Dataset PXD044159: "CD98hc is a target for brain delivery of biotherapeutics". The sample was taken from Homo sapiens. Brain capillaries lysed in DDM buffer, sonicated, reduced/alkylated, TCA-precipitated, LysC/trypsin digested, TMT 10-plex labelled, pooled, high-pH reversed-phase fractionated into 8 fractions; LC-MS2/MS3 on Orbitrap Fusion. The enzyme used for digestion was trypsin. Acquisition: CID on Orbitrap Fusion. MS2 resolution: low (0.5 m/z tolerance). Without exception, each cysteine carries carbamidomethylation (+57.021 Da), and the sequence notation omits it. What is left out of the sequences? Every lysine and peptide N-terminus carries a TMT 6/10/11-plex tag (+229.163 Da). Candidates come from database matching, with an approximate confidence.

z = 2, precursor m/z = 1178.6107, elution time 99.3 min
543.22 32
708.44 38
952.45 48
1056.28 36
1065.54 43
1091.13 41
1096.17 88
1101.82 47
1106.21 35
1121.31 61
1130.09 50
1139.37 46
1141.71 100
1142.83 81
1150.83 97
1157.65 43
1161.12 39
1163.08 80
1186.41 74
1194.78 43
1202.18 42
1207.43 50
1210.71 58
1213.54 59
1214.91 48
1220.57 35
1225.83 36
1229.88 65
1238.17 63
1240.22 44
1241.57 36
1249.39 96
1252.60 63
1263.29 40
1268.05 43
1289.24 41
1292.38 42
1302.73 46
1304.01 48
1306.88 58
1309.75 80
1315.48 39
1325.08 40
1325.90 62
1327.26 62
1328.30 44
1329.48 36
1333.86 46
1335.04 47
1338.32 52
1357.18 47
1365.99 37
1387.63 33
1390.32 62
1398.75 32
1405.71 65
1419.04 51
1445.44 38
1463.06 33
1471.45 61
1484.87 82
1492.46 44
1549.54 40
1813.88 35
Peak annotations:
| m/z | ion |
|---|---|
| 952.45 | b8-NH3 |
| 708.44 | y4 |
| 1241.57 | b11 |
| 1813.88 | y14 |
| 1387.63 | y10 |
| 543.22 | b4 |
ID: ANAGPNTNGSQFFICTAK - 0.60
Neutral mass: 2355.207 Da